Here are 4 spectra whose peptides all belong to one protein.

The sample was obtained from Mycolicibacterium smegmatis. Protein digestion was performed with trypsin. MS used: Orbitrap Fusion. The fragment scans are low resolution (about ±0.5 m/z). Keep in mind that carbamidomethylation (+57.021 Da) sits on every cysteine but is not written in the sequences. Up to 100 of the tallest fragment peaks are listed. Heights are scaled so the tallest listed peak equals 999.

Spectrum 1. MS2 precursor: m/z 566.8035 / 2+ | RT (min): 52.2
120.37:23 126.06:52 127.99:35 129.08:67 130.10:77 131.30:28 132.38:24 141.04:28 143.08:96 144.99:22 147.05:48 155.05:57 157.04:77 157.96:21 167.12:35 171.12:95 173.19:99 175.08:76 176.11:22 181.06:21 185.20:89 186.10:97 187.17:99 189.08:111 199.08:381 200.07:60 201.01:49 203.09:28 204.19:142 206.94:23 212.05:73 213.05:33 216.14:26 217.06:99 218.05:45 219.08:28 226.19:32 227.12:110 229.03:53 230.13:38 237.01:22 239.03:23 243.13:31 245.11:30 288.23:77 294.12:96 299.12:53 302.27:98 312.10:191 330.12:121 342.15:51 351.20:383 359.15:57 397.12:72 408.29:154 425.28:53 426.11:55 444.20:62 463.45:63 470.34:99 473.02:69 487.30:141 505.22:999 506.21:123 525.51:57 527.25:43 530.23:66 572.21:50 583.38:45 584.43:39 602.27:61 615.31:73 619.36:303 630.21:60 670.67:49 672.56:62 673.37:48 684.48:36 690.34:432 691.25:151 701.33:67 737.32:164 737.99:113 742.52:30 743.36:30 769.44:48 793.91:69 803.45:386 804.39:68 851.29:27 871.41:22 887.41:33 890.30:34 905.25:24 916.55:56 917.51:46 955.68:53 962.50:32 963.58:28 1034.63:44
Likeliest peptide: ESILANPGFGK, probability 0.99
Explained peaks: 129.08: y1-H2O, 130.10: y1-NH3, 147.05: y1, 186.10: y2-H2O, 187.17: y2-NH3, 189.08: a2, 199.08: b2-H2O, 204.19: y2, 217.06: b2, 302.27: a3, 312.10: b3-H2O, 330.12: b3, 351.20: y3, 408.29: y4, 425.28: b4-H2O, 487.30: y5-H2O, 505.22: y5, 506.21: y5 iso1, 602.27: y6-NH3, 619.36: y6, 690.34: y7, 691.25: y7 iso1, 803.45: y8, 804.39: y8 iso1, 916.55: y9

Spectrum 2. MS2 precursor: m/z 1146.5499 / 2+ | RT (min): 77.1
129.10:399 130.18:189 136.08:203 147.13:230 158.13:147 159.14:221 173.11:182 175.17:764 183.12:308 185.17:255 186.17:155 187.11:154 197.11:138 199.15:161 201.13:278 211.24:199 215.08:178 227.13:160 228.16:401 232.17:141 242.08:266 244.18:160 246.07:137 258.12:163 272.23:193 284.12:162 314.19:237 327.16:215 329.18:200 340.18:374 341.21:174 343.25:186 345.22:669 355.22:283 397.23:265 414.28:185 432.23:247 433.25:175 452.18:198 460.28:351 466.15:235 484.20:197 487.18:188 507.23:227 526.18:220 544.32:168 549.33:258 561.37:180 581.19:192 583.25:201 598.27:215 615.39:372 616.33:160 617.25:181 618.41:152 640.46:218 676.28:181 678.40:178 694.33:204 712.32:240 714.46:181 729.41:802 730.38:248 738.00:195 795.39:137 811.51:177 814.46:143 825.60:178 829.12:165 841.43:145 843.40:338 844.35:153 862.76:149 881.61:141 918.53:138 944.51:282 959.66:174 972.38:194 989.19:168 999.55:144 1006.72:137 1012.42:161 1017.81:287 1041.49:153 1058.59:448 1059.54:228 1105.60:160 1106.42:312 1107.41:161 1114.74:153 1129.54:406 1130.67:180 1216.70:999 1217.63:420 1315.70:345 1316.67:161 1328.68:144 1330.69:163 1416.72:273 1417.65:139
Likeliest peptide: MNSGPLEFTVSANTNPATDAVR, probability 0.99
Explained peaks: 158.13: y1-NH3, 175.17: y1, 228.16: b2-H2O, 246.07: b2, 345.22: y3, 460.28: y4, 487.18: b5, 544.32: y5-NH3, 561.37: y5, 583.25: b6-NH3, 712.32: b7-NH3, 729.41: y7, 730.38: y7 iso1, 843.40: y8, 844.35: y8 iso1, 944.51: y9, 1041.49: y10-NH3, 1058.59: y10, 1129.54: y11, 1130.67: y11 iso1, 1216.70: y12, 1217.63: y12 iso1, 1315.70: y13, 1316.67: y13 iso1, 1330.69: b13-H2O, 1416.72: y14, 1417.65: y14 iso1

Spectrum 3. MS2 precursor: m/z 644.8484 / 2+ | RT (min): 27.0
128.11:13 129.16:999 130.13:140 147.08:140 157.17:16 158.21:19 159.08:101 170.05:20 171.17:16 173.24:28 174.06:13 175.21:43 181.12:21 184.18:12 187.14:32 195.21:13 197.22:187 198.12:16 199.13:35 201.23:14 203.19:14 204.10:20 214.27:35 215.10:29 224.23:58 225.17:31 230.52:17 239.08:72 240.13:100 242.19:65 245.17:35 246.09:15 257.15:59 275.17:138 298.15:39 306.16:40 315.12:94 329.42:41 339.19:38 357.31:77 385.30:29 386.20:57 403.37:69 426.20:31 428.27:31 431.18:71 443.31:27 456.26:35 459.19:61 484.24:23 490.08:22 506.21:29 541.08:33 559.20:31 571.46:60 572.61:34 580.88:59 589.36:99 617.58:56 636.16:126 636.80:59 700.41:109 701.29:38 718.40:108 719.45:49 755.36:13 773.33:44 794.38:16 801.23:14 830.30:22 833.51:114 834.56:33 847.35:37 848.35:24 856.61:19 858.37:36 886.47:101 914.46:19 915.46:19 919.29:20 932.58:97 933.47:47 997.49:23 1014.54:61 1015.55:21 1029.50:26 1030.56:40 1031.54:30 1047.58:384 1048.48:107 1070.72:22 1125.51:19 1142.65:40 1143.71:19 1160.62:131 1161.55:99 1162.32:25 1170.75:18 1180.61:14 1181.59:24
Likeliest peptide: KIDVDEWQKK, probability 0.99
Explained peaks: 129.16: y1-H2O, 147.08: y1, 159.08: immonium W, 214.27: a2, 224.23: b2-H2O, 242.19: b2, 275.17: y2, 339.19: b3-H2O, 357.31: b3, 385.30: y3-H2O, 403.37: y3, 428.27: a4, 456.26: b4, 580.88: y9++, 589.36: y4, 636.16: prec-H2O++, 700.41: b6, 701.29: b6 iso1, 718.40: y5, 719.45: y5 iso1, 833.51: y6, 834.56: y6 iso1, 886.47: b7, 932.58: y7, 933.47: y7 iso1, 997.49: b8-NH3, 1014.54: b8, 1015.55: b8 iso1, 1029.50: y8-H2O, 1030.56: y8-NH3, 1031.54: y8-NH3 iso1, 1047.58: y8, 1048.48: y8 iso1, 1160.62: y9, 1161.55: y9 iso1

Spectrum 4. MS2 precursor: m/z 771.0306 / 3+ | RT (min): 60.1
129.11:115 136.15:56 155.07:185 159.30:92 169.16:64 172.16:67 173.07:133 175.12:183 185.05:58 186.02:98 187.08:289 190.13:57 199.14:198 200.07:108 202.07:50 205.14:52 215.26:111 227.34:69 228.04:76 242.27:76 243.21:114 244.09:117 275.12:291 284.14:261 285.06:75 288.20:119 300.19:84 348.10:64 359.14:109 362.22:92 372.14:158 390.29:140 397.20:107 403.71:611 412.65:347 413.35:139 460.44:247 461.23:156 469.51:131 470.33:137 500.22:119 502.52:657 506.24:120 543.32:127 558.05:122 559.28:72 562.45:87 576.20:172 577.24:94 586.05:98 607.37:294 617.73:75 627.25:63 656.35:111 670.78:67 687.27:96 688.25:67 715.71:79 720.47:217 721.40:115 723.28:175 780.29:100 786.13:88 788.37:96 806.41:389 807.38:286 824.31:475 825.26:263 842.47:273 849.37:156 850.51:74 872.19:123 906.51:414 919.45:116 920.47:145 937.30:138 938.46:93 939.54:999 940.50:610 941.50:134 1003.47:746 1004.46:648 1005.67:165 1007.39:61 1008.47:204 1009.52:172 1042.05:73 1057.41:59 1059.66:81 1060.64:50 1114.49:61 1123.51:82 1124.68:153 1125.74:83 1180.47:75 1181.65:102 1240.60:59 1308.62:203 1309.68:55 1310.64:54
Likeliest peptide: HHDGEFTIADGQPGEITM(ox)ALR, probability 0.99
Explained peaks: 175.12: y1, 275.12: b2, 288.20: y2, 359.14: y3, 362.22: b6++ or a3, 372.14: b3-H2O, 390.29: b3, 412.65: b7++, 469.51: b8++ or b13+++, 502.52: y9++, 506.24: y4, 562.45: b10++, 576.20: b5, 607.37: y5, 720.47: y6, 721.40: y6 iso1, 723.28: b6, 806.41: b7-H2O, 824.31: b7, 825.26: b7 iso1, 849.37: y7, 850.51: y7 iso1, 906.51: y8, 919.45: b8-H2O, 1003.47: y9, 1008.47: b9, 1123.51: b10, 1180.47: b11, 1308.62: b12, 1309.68: b12 iso1

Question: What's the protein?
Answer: Branched-chain-amino-acid aminotransferase (ilvE, A0R066).

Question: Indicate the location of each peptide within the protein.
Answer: MNSGPLEFTVSANTNPATDAVR (1-22), ESILANPGFGK (23-33), KIDVDEWQKK (291-300), HHDGEFTIADGQPGEITMALR (326-346).

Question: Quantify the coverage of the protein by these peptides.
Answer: That is 64 of 368 residues, so 17%.